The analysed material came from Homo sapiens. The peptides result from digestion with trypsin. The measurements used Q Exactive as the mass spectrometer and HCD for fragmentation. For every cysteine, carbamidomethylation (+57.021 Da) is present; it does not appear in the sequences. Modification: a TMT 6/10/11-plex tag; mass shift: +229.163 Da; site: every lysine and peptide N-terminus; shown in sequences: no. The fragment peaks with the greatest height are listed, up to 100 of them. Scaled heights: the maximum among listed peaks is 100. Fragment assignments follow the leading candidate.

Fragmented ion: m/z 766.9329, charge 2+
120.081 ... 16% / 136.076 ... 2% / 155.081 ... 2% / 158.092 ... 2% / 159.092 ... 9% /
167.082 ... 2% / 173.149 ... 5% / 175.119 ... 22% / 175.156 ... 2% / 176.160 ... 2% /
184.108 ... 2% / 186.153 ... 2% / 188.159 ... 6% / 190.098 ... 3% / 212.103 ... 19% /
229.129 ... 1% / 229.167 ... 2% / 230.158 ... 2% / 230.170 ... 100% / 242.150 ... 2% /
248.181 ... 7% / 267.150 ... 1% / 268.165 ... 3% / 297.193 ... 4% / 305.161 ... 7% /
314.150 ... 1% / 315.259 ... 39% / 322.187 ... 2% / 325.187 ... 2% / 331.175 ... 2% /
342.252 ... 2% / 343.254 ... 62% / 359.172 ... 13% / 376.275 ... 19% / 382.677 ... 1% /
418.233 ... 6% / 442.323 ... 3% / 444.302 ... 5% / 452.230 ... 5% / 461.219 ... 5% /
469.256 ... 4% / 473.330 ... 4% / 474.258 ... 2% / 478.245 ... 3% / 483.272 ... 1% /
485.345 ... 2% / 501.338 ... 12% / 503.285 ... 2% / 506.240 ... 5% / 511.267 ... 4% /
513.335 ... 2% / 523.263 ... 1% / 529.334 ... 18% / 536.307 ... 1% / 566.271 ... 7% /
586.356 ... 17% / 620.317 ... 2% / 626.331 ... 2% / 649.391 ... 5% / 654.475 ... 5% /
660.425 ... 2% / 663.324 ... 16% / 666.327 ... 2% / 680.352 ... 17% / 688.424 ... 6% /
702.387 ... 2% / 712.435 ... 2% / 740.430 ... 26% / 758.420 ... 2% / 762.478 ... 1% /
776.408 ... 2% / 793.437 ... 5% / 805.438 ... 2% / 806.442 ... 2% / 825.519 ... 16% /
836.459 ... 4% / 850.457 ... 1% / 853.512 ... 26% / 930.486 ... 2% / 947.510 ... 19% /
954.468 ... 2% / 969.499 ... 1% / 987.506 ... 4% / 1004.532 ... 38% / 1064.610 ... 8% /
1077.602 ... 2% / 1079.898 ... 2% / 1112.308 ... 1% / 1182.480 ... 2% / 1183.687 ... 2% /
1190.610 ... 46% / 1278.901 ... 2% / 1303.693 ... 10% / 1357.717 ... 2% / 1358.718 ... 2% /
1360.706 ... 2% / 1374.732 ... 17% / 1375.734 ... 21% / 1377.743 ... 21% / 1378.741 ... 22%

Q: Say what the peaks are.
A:
y1 +R 175.119
y2 +F 322.187
y3 +F 469.256
y5 +PN 680.352
y6 +L 793.437
y7 +G 850.457
y8 +P 947.510
y8^2 474.258
y9 +G 1004.532
y10 +W 1190.610
b1 +L 343.254
b2 +W 529.334
b3 +G 586.356
b5 +PG 740.430
b6 +L 853.512
b8 +PN 1064.610
y1-17 158.092
y2-17 305.161
y3-17 452.230
y4-17 566.271
y5-17 663.324
y6-17 776.408
y8-17 930.486
y9-17 987.506
a1 315.259
a2 501.338
a5 712.435
a6 825.519
precursor-17^2 758.420
internal GP 155.081
internal PN-28 184.108
internal PN 212.103
internal PGL 268.165
internal LPN 325.187
internal PNF 359.172
internal PNFF 506.240
internal PGLPNF 626.331
imm. F 120.081
imm. W 159.092
tag ion 230.170

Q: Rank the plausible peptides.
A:
1. LWGPGLPNFFR (99%)